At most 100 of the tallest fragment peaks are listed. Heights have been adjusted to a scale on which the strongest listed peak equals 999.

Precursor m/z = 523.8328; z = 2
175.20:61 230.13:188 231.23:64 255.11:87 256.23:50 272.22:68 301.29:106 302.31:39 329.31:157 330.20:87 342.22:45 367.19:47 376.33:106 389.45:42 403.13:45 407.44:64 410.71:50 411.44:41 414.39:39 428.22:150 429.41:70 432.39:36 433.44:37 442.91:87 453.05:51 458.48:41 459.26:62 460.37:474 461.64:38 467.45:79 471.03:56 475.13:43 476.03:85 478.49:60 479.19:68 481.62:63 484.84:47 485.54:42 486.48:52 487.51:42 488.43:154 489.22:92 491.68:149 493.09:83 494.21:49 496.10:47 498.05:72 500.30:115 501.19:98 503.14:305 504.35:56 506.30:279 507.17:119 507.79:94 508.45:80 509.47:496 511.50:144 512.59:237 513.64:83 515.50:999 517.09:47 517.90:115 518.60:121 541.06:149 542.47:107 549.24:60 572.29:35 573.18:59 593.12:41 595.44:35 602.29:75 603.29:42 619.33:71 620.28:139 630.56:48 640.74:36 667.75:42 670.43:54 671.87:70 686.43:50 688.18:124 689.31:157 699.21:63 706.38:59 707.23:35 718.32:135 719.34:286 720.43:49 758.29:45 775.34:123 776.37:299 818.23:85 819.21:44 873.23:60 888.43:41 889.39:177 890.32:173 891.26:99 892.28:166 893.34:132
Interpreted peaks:
255.11,y2-NH3+
272.22,y2+
301.29,a1+ or y5-H2O++
329.31,b1+
428.22,b2+
506.30,y4+
507.17,y4+ 13C
619.33,y5+
670.43,b4-H2O+
688.18,b4+
718.32,y6+
775.34,b5+
Rank 1: (tmt)-VVLFSPR
How sure: about even, 50%
Could also be: (tmt)-VVIFSPR, about even, 50%
Mass alone cannot separate the I and L versions.
Precursor neutral mass: 1045.651 Da

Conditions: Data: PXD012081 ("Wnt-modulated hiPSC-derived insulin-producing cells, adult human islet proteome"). The sample was taken from Homo sapiens. The study tests whether modulating Wnt signalling (WNT3A, WNT4, WNT5A, WNT5B, WNT5A plus WNT5B, or the tankyrase inhibitor G007-LK) helps hiPSC-derived stage 7 insulin-producing cells mature toward adult human islets. Cells from three hiPSC lines at stages S6, S7 day 7, S7 day 14 and Wnt-modulated S7 cells, together with pooled adult human islets, were compared by TMT 11-plex global proteomics. Each LC-MS run is one basic-pH fraction of a multiplexed pool, so each run holds all conditions. Proteins were subjected to digestion with trypsin. Spectra were acquired by CID fragmentation; the instrument was Orbitrap Fusion. Fragment tolerance: 0.5 m/z.